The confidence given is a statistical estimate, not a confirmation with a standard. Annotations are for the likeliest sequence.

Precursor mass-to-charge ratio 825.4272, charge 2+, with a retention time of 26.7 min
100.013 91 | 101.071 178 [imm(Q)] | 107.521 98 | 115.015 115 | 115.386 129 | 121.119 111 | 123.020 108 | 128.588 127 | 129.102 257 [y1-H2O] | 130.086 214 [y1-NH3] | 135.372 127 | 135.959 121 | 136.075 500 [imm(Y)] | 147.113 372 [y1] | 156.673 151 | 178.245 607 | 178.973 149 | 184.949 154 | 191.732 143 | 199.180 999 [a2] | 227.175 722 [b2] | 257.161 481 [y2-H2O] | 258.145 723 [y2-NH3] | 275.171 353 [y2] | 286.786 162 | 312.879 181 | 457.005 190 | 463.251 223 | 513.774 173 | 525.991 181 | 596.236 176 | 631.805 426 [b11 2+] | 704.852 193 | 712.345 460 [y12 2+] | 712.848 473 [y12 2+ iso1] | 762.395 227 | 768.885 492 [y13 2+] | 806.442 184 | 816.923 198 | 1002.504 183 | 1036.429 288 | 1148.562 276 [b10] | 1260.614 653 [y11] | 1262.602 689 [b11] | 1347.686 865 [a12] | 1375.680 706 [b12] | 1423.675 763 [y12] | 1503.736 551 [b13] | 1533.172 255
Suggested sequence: LLYGEGTREENIQK (confidence 0.99)
Formula: C71H116N20O25
Theoretical neutral mass: 1648.8420 Da
Precursor mass error: -1.3 ppm
Share of listed intensity explained: 69%
Bond coverage: 7 of 13
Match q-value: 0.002
Observed mass: 1648.840 Da

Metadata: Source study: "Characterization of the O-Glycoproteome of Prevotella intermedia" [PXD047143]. Sample from Prevotella intermedia ATCC 25611 = DSM 20706. Sample details: strain: ATCC 25611. Protein digestion was performed with trypsin. These spectra were measured on Orbitrap Fusion Lumos.